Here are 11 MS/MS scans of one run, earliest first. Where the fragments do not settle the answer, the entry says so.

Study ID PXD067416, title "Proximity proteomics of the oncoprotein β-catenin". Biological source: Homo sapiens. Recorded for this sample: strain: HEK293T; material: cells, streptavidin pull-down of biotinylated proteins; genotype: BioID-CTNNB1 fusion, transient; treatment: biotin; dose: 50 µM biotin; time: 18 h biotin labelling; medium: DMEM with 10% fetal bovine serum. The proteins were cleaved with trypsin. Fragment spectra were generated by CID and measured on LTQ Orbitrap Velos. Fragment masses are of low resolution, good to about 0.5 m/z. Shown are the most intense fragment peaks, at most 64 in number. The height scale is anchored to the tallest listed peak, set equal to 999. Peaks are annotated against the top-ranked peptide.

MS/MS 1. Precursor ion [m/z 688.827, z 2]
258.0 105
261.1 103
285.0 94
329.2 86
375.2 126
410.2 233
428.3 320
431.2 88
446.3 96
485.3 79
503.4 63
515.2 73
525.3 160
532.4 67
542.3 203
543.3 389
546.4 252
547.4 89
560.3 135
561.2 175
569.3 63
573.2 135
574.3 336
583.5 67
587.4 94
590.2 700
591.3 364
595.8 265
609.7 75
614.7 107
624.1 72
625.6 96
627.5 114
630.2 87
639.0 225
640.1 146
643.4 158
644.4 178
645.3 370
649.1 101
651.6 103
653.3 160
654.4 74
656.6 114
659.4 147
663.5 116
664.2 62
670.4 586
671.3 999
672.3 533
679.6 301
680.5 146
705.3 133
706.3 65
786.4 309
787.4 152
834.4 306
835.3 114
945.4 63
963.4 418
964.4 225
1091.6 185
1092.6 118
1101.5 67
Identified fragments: 590.2 is y5, 705.3 is y6, 834.4 is y7, 963.4 is y8, 1091.6 is y9, 546.4 is y9^2, 595.8 is y10^2, 285.0 is b3, 542.3 is b5, 671.3 is b6, 786.4 is b7, 1101.5 is b10, 573.2 is y5-17, 945.4 is y8-18, 525.3 is b5-17, 653.3 is b6-18, 679.6 is precursor-18^2, 591.3 is y5 isotope, 672.3 is b6 isotope, 706.3 is y6 isotope, 787.4 is b7 isotope, 835.3 is y7 isotope, 964.4 is y8 isotope, 1092.6 is y9 isotope
Top hit: GQVKEEDNSNQK picked at isotope +1, 99%
Formula: C54H90N18O24; Calculated monoisotopic mass: 1374.6375 Da; Share of listed intensity explained: 52%; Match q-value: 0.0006

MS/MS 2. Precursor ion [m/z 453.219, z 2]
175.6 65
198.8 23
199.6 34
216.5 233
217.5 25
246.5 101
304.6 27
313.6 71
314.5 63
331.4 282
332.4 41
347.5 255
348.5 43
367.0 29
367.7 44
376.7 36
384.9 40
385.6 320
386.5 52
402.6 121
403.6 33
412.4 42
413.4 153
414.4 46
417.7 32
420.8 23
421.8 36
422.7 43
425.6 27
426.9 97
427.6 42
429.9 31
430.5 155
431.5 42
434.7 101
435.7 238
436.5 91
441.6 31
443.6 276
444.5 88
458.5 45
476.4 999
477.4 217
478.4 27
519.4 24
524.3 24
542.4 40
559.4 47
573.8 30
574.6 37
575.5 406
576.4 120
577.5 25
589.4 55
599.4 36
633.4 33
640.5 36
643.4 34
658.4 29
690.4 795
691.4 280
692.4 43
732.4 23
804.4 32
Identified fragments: 175.6 is y1, 246.5 is y2, 347.5 is y3, 476.4 is y4, 575.5 is y5, 690.4 is y6, 216.5 is b2, 331.4 is b3, 430.5 is b4, 559.4 is b5, 458.5 is y4-18, 412.4 is b4-18, 413.4 is b4-17, 414.4 is b4-17 isotope, 431.5 is b4 isotope, 477.4 is y4 isotope, 576.4 is y5 isotope, 691.4 is y6 isotope
Top hit: TNDVETAR, 99%
Formula: C35H60N12O16; Calculated monoisotopic mass: 904.4250 Da; Share of listed intensity explained: 61%; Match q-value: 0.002

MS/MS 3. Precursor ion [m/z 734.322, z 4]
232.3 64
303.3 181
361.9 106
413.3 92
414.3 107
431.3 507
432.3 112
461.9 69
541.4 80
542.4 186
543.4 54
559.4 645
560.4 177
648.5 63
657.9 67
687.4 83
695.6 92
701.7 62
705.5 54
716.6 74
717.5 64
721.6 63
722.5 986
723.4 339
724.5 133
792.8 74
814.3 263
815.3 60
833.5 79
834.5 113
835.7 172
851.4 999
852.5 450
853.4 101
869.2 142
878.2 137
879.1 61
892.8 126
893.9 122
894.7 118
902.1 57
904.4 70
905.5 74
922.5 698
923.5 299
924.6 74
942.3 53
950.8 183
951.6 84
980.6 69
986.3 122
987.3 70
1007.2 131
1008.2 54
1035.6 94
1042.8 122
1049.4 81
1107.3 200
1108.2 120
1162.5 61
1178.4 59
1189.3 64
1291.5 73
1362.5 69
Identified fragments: 722.5 is y6, 361.9 is y6^2, 1035.6 is y9, 1007.2 is y18^2, 1042.8 is y19^2, 814.3 is b15^2, 950.8 is b18^2, 1107.3 is b21^2, 705.5 is y6-17, 904.4 is b9-17, 1362.5 is b13-18, 723.4 is y6 isotope
Top hit: ESTTSEQSARMTAMDN[+0.9840]ASKNASEMIDK, 20% or ESTTSEQ[+0.9840]SARMTAMDNASKNASEMIDK, 15% or ESTTSEQSARMTAMDNASKN[+0.9840]ASEMIDK, 5%

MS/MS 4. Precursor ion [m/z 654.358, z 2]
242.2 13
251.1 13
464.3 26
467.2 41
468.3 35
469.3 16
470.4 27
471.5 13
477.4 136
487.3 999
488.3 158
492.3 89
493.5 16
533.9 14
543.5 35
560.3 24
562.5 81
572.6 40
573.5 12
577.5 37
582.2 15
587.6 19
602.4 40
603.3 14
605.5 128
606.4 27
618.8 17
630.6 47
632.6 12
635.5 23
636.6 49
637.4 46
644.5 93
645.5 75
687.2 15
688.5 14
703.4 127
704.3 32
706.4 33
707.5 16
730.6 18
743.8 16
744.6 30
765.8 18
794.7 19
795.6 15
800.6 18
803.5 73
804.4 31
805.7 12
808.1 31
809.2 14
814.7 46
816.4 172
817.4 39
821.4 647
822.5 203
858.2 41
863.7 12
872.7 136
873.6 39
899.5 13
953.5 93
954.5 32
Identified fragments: 487.3 is y4, 602.4 is y5, 703.4 is y6, 816.4 is y7, 953.5 is y8, 477.4 is y8^2, 562.5 is y10^2, 492.3 is b5, 605.5 is b6, 706.4 is b7, 821.4 is b8, 803.5 is b8-18, 464.3 is a5, 577.5 is a6, 488.3 is y4 isotope, 493.5 is b5 isotope, 603.3 is y5 isotope, 606.4 is b6 isotope, 704.3 is y6 isotope, 707.5 is b7 isotope, 804.4 is b8-18 isotope, 817.4 is y7 isotope, 822.5 is b8 isotope, 954.5 is y8 isotope
Top hit: ALGLHLTDPSQR, 99%
Formula: C56H94N18O18; Calculated monoisotopic mass: 1306.6993 Da; Share of listed intensity explained: 73%; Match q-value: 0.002

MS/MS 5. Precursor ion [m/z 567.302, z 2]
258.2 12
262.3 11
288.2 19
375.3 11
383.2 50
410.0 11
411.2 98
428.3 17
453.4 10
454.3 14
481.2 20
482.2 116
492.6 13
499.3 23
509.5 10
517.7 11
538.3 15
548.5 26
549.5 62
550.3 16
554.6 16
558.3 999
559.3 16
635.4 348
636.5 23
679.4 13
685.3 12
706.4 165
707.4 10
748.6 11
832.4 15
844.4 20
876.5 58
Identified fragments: 635.4 is y5, 706.4 is y6, 876.5 is y8, 499.3 is b5, 411.2 is b4-17, 482.2 is b5-17, 844.4 is a8, 558.3 is precursor-18^2, 636.5 is y5 isotope, 707.4 is y6 isotope
Top hit: QEGLAPYLSR, 99%
Formula: C50H80N14O16; Calculated monoisotopic mass: 1132.5877 Da; Share of listed intensity explained: 82%; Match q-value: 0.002

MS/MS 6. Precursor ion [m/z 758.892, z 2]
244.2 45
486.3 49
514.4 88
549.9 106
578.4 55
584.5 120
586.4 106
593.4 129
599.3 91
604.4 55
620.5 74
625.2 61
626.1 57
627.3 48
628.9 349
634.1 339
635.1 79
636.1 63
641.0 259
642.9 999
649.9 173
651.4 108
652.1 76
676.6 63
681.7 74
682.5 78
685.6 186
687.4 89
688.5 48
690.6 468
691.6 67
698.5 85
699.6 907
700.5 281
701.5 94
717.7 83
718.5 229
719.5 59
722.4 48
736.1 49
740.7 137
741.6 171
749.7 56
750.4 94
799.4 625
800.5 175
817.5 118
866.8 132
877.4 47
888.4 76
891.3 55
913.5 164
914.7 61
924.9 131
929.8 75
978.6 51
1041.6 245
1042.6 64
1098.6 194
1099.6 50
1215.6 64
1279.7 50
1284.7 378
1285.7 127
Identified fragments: 604.4 is y5, 718.5 is y6, 817.5 is y7, 514.4 is b4, 799.4 is b7, 913.5 is b8, 1041.6 is b9, 1098.6 is b10, 549.9 is b10^2, 1284.7 is b11, 642.9 is b11^2, 699.6 is b12^2, 586.4 is y5-18, 682.5 is b6-18, 690.6 is b12-18^2, 486.3 is a4, 719.5 is y6 isotope, 914.7 is b8 isotope, 1042.6 is b9 isotope, 1099.6 is b10 isotope, 1285.7 is b11 isotope
Top hit: RVEESVVNQGWIT, 99%
Formula: C66H105N19O22; Calculated monoisotopic mass: 1515.7682 Da; Share of listed intensity explained: 53%; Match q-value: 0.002

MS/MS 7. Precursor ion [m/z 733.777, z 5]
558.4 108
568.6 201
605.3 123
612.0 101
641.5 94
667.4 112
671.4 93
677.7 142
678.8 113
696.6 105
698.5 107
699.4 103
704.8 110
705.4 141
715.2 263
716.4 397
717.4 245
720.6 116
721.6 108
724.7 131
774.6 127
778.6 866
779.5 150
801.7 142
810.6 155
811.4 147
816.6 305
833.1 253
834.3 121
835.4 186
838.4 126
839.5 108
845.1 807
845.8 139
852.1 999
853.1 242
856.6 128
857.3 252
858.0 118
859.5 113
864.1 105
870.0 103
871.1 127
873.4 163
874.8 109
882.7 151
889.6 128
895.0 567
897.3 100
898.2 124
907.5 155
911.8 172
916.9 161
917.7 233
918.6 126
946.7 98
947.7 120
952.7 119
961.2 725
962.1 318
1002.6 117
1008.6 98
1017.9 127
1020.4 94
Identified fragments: 852.1 is y14^2, 961.2 is y16^2, 845.1 is y22^3, 1020.4 is b10, 816.6 is b16^2
Top hit: GIGTVTFEQSIEAVQAISMFN[+0.9840]GQLLFDRPMHVK, 55% or GIGTVTFEQSIEAVQAISMFNGQ[+0.9840]LLFDRPMHVK, 5%

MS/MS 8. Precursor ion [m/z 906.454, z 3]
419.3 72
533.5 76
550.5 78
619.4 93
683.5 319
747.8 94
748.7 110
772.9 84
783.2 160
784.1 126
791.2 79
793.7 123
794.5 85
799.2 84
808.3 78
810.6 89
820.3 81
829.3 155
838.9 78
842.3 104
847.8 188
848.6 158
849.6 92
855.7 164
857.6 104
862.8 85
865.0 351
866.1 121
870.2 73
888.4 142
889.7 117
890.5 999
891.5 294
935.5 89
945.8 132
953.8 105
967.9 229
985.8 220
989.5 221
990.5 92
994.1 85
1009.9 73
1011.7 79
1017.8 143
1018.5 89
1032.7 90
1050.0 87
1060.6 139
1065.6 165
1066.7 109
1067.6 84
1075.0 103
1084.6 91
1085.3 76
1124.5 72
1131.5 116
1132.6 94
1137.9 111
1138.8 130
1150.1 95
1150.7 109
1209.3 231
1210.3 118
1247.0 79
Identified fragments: 419.3 is y3, 550.5 is y4, 890.5 is y8, 989.5 is y9, 1060.6 is y10, 1131.5 is y11, 1247.0 is y23^2, 799.2 is b7, 829.3 is b15^2, 865.0 is b16^2, 1084.6 is b21^2, 1150.1 is b22^2, 891.5 is y8 isotope, 990.5 is y9 isotope, 1132.6 is y11 isotope
Top hit: HSQDLAFLSMLN[+0.9840]DIAAVPATAMPFR, 80%

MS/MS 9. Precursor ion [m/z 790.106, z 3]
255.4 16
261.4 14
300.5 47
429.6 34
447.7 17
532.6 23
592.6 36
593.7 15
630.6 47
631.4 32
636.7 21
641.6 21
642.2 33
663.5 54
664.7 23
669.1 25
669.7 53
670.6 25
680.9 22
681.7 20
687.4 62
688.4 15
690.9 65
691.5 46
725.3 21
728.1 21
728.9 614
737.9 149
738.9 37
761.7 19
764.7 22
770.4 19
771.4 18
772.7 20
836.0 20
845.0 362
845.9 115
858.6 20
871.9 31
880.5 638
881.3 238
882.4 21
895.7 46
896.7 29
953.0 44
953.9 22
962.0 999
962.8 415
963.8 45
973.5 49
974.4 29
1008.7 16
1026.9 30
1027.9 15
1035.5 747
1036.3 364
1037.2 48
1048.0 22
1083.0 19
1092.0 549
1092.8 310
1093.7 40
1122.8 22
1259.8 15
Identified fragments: 532.6 is y5, 669.7 is y6, 1122.8 is y10, 630.6 is y11^2, 845.0 is y15^2, 880.5 is y16^2, 962.0 is y17^2, 1035.5 is y18^2, 1092.0 is y19^2, 300.5 is b3, 1048.0 is b18^2, 429.6 is b4-18, 663.5 is b6-18, 664.7 is b6-18 isotope, 670.6 is y6 isotope
Top hit: SVLFYAITTLHNLLLHQEGAK, 99%
Formula: C110H174N28O30; Calculated monoisotopic mass: 2367.2951 Da; Share of listed intensity explained: 52%; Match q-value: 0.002

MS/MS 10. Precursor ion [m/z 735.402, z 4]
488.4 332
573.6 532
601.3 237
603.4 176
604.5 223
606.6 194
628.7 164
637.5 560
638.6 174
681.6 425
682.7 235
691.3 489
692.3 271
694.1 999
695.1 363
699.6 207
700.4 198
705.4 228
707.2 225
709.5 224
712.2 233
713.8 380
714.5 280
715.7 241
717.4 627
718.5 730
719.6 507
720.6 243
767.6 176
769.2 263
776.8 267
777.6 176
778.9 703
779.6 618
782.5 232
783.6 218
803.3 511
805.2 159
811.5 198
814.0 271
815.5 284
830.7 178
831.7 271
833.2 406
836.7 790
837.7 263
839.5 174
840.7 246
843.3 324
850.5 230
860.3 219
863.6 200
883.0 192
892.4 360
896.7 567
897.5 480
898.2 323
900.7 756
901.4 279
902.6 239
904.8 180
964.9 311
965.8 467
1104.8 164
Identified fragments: 488.4 is y4, 694.1 is y12^2, 778.9 is y14^2, 836.7 is y15^2, 900.7 is y16^2, 964.9 is y17^2, 681.6 is y18^3, 691.3 is b13^2, 833.2 is b16^2
Top hit: GIDKQGALLLEQDGIIKPWMGGEISLR picked at isotope +1, 55% or GIDKQGALLLEQ[+0.9840]DGIIKPWMGGEISLR, 25% or GIDKQ[+0.9840]GALLLEQDGIIKPWMGGEISLR, 5%

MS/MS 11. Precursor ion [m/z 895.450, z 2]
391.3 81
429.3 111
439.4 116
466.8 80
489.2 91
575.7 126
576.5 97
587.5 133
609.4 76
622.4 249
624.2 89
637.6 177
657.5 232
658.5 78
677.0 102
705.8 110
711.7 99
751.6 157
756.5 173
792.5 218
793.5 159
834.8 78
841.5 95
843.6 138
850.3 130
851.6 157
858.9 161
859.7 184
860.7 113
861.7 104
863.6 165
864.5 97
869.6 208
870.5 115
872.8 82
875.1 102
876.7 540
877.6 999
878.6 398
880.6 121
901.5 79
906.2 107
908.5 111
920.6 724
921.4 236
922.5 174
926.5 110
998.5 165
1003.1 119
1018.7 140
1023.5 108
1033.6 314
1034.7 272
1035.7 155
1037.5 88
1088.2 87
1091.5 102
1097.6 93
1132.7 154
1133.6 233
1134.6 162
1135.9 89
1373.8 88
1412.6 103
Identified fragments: 622.4 is y5, 792.5 is y7, 863.6 is y8, 920.6 is y9, 1033.6 is y10, 1132.7 is y11, 1373.8 is y13, 657.5 is b7, 756.5 is b8, 869.6 is b9, 926.5 is b10, 851.6 is b9-18, 658.5 is b7 isotope, 864.5 is y8 isotope, 870.5 is b9 isotope, 921.4 is y9 isotope
Top hit: TGDAAQIVIGAGINMAMR picked at isotope +1, 75%